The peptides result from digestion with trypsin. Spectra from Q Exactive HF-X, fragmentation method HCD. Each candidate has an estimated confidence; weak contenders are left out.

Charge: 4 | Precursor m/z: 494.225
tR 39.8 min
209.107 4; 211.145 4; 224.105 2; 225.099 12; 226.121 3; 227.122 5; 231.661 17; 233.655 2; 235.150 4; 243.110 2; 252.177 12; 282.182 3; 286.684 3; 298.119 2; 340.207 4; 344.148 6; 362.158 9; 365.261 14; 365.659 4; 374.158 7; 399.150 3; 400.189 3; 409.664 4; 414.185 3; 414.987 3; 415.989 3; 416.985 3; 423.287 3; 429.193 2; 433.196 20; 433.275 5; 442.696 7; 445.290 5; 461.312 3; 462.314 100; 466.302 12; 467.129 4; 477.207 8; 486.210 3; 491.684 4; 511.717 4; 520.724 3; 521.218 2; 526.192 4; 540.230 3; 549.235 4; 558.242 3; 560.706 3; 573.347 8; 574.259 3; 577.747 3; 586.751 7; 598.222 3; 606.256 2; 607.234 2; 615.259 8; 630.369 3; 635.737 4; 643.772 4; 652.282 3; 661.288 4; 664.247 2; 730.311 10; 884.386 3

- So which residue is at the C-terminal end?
  R, that is, arginine.

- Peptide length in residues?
  Residues: 20.

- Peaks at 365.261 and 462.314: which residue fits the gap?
  The step is 97.053; proline (P) has residue mass 97.053 and matches it.

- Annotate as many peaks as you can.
  * 252.177 = y2
* 365.261 = y3
* 462.314 = y4
* 231.661 = y4++
* 225.099 = b2
* 362.158 = b3
* 433.196 = b4
* 661.288 = b6
* 491.684 = b9++
* 607.234 = b12++
* 635.737 = b13++
* 664.247 = b14++
* 235.150 = y2-NH3
* 445.290 = y4-NH3
* 573.347 = y5-NH3
* 630.369 = y6-NH3
* 344.148 = b3-H2O
* 730.311 = b7-H3PO4
* 365.659 = b7-H3PO4++
* 414.185 = b8-H3PO4++
* 884.386 = b9-H3PO4
* 442.696 = b9-H3PO4++
* 486.210 = b10-H3PO4++
* 526.192 = b10-H2O++
* 558.242 = b12-H3PO4++
* 598.222 = b12-H2O++
* 586.751 = b13-H3PO4++
* 615.259 = b14-H3PO4++
* 643.772 = b15-H3PO4++
* 211.145 = int PL
* 226.121 = int QP
* 243.110 = int GGQ
* 282.182 = int PLA

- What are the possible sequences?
  SHHAPMS[Phospho]PGSSGGGGQPLAR[Label:13C(6)]
How sure: 99%

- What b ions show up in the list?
  b2, b3, b4, b6, b9, b12, b13 and b14.

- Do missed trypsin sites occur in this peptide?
  No site was missed.

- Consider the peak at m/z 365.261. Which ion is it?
  The peak at m/z 365.261 is the ion y3, which here means the last 3 residues (LAR), charge 1+.

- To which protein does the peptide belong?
  AT-rich interactive domain-containing protein 1A (ARID1A, O14497), residues 357 to 376.